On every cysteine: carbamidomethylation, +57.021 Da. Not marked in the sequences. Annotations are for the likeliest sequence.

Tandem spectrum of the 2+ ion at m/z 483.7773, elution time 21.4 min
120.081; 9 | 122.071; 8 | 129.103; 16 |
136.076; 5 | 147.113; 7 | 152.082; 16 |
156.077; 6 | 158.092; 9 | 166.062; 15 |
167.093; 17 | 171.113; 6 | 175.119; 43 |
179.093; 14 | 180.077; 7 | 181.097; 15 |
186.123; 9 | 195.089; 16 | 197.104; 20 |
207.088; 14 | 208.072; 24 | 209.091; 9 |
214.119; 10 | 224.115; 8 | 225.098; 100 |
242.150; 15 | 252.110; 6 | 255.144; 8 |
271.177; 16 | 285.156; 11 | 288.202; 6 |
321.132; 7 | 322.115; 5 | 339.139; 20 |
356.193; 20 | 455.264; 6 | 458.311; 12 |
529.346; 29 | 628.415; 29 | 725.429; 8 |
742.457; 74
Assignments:
y1 +R	175.119
y2 +I	288.202
y4 +AV	458.311
y5 +A	529.346
y6 +V	628.415
y7 +N	742.457
b2 +SH	225.098
b3 +N	339.139
y1-NH3	158.092
y2-NH3	271.177
y7-NH3	725.429
b2-H2O	207.088
b3-H2O	321.132
b3-NH3	322.115
a2	197.104
int(VA)	171.113
int(NV-CO)	186.123
int(NV)	214.119
int(HN-CO)	224.115
int(VAA)	242.150
int(HN)	252.110
int(NVA)	285.156
int(NVAA)	356.193
Ranked matches:
1. SHNVAAVIR, almost certain
Elemental formula: C41H71N15O12
Calculated mass: 965.5407 Da
Mass error: -0.6 ppm
Explained intensity: 71%
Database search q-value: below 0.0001
Taxon: Proteus mirabilis
Observed mass: 965.540 Da

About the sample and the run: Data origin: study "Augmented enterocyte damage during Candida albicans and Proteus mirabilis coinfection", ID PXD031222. The study covers Candida albicans and Proteus mirabilis HI4320. Experimental condition: strain: HI4320; medium: KBM cell culture medium; treatment: none (unconditioned medium); time: 5 h. The protease used was trypsin. Note that the instrument was Q Exactive HF.